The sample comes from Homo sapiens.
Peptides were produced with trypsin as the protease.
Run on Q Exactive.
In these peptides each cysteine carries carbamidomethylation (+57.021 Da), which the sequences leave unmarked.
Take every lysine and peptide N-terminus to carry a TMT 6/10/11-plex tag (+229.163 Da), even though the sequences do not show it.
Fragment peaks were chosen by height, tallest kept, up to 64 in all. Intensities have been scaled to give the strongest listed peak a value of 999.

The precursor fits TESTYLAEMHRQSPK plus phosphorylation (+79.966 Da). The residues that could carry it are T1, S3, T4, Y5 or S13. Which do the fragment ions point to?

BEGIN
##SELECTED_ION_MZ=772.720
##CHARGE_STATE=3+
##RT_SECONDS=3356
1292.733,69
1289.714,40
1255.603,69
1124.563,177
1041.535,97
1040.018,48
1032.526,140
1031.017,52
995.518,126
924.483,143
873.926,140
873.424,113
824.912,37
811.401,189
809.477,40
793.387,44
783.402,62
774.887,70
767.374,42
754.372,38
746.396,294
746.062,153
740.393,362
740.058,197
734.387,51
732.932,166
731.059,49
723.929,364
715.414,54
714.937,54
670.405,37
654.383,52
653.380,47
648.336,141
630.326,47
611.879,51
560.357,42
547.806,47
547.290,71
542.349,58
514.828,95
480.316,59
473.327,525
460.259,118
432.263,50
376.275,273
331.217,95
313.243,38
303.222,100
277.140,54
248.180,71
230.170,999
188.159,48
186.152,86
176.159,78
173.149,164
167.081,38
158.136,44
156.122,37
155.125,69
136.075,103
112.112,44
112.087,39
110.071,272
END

A modification at S13 accounts for b5 at 811.401, b6 at 924.483 and b8 at 1124.563, whereas one at Y5 does not. When tested against b5 at 811.401, b6 at 924.483 and b8 at 1124.563, the placement at S13 holds and the placement at T4 does not. Checked against b5 at 811.401, b6 at 924.483 and b8 at 1124.563: S13 fits, no fit for S3. The location is S13: TESTYLAEMHRQS[+79.9663]PK.

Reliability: very strong, 99%
Ions assigned: 376.275 y1; 473.327 y2; 331.217 b1; 460.259 b2; 547.290 b3; 648.336 b4; 811.401 b5; 924.483 b6; 995.518 b7; 1124.563 b8; 1255.603 b9; 774.887 b11 2+; 542.349 y3-H3PO4; 670.405 y4-H3PO4; 547.806 y7-H3PO4 2+; 630.326 b4-H2O; 793.387 b5-H2O; 873.424 b13-H3PO4 2+; 303.222 a1; 432.263 a2; 783.402 a5; 740.058 p-H3PO4 3+; 110.071 imm. H; 112.087 imm. R-NH3; 136.075 imm. Y; 230.170 tag ion; 740.393 p-H3PO4 3+ isotope; 873.926 b13-H3PO4 2+ isotope